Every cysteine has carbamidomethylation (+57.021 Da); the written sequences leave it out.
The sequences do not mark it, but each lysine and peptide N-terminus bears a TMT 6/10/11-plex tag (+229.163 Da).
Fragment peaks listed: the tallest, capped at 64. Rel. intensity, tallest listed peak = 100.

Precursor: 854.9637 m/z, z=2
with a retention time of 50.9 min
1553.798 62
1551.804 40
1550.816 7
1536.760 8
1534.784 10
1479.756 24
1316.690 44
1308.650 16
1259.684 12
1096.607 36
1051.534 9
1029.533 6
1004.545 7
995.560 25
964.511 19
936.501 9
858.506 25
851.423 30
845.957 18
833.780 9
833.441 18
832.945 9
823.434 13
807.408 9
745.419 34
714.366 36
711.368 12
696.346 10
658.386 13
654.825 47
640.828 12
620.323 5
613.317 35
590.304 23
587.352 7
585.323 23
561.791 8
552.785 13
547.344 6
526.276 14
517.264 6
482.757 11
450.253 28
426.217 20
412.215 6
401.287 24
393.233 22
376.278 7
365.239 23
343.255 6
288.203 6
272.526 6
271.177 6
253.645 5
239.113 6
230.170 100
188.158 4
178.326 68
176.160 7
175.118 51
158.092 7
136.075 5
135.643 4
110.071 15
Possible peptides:
1) YGYTHLSAGELLR	almost certain
Modified residues: only the fixed ones
Elemental formula: C75[13C]4H122N19[15N]O22
Theoretical neutral mass: 1707.9147 Da
Precursor mass error: -1.1 ppm
Share of listed intensity explained: 69%
Bonds covered: 12 of 12
From protein: UMP-CMP kinase (CMPK1, P30085)
Location: 27-39
Species: Homo sapiens
Order not shown by the fragments: none
What each peak is:
110.071 → H immonium
136.075 → Y immonium
158.092 → y1-NH3
175.118 → y1
230.170 → intact tag
239.113 → internal TH
271.177 → y2-NH3
288.203 → y2
365.239 → a1
393.233 → b1
401.287 → y3
450.253 → b2
482.757 → b6^2+
517.264 → b7-H2O^2+
526.276 → b7^2+
552.785 → b8-H2O^2+
561.791 → b8^2+
585.323 → a3
587.352 → y5
590.304 → b9^2+
613.317 → b3
654.825 → b10^2+
658.386 → y6
696.346 → b4-H2O
711.368 → b11^2+
714.366 → b4
745.419 → y7
823.434 → a5
845.957 → p-H2O^2+
851.423 → b5
858.506 → y8
964.511 → b6
995.560 → y9
1051.534 → b7
1096.607 → y10
1259.684 → y11
1308.650 → b10
1316.690 → y12

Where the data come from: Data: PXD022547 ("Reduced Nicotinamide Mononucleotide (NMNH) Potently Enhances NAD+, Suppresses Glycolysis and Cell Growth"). Sample from Homo sapiens. Recorded for this sample: material: cultured cells. Cleavage enzyme: trypsin. How were the spectra acquired? On Orbitrap Fusion Lumos, using HCD.